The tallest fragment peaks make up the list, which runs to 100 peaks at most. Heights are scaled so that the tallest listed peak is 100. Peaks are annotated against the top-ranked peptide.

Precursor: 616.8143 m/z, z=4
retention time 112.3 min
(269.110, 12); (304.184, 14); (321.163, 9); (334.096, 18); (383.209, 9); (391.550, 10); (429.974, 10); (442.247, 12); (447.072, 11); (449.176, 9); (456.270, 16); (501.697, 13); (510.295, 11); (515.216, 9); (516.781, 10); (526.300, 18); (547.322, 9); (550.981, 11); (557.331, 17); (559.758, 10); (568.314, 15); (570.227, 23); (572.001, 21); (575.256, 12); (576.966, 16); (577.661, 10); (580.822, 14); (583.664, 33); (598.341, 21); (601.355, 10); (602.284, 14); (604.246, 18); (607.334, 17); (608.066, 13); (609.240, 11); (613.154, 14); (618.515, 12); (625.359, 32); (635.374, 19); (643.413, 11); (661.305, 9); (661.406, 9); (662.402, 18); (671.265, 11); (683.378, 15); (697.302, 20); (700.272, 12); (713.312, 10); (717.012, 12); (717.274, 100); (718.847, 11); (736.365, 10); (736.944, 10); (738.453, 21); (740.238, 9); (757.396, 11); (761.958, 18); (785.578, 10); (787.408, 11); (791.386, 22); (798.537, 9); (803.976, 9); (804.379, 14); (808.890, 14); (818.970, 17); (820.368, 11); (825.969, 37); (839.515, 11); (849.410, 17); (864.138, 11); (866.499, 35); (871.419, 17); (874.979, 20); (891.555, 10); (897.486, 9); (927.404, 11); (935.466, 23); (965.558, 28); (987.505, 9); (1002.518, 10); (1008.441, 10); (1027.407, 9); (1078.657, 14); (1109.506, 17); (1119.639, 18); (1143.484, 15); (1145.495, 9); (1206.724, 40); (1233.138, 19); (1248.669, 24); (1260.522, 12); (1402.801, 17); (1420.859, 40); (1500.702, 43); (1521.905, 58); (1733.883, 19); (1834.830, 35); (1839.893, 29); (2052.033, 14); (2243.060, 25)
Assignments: 304.184 [y5-H2O²⁺], 526.300 [y4], 550.981 [y14³⁺], 625.359 [y5], 661.406 [y11²⁺], 717.274 [b6], 738.453 [y6], 791.386 [b14-NH3²⁺], 825.969 [y14²⁺], 866.499 [y7], 965.558 [y8], 987.505 [y17-H2O²⁺], 1078.657 [y9], 1143.484 [b10], 1206.724 [y10], 1420.859 [y12], 1521.905 [y13], 1839.893 [b16], 2052.033 [b18]
Proposed peptide: FHSTEDPETVDKIVQLVLHEK, 90%
Modified residues: none | Formula: C110H174N28O36 | Backbone bonds with an ion: 13 of 20 | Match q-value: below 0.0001 | Protein: Transmembrane protease serine 11E (TMPRSS11E, Q9UL52) | Species: Homo sapiens

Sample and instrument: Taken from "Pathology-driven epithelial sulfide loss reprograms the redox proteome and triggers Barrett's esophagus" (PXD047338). Sample species: Homo sapiens. The study examines protein persulfidation and total proteome changes in esophageal epithelium across healthy squamous, reflux-exposed (GERD) and metaplastic (Barrett's esophagus) tissue from patients. Experimental models altering hydrogen sulfide levels are also used. Conditions of this sample: material: esophageal biopsy. The proteins had been digested by trypsin. Source instrument: timsTOF Pro 2.